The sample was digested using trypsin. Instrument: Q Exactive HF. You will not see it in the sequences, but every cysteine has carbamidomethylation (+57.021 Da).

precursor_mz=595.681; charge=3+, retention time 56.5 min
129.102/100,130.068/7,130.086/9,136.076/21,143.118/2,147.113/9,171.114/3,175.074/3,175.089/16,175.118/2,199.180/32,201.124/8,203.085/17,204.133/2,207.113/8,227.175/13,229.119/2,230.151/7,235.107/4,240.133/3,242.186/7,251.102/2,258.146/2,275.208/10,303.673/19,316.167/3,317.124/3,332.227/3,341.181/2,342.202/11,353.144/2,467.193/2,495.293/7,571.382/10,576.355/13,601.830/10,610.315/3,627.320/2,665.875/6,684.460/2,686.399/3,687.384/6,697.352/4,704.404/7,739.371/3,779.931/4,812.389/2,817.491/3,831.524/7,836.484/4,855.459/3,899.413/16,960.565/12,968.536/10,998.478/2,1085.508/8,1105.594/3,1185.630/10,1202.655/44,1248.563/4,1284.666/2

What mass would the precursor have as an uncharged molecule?
Computed: 1784.021 Da. Method: (m/z − 1.00728) × 3.

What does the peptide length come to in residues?
The peptide is 16 residues long.

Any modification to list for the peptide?
No, none to report.

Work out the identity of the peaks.
147.11: y1 +K | 275.21: y2 +K | 576.36: y5 +GMI | 704.40: y6 +Q | 817.49: y7 +L | 1105.59: y10 +SSN | 1202.66: y11 +P | 601.83: y11++ | 665.88: y12++ +K | 779.93: y14++ +DI | 836.48: y15++ +L | 227.18: b2 +LL | 342.20: b3 +D | 968.54: b9 | 129.10: y1-H2O | 130.09: y1-NH3 | 687.38: y6-NH3 | 1185.63: y11-NH3 | 199.18: a2 | 317.12: int QGM

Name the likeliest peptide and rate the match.
LLDIKPSSNLQGMIKK - confident
Probable co-eluting peptide: MAVSFYSVSDSDYKGK, 3+, precursor 595.28. Ions: 203.09: b2 | 204.13: y2 | 332.23: y3 | 495.29: y4 | 610.32: y5 | 697.35: y6 | 899.41: y8 | 998.48: y9 | 1085.51: y10 | 1248.56: y11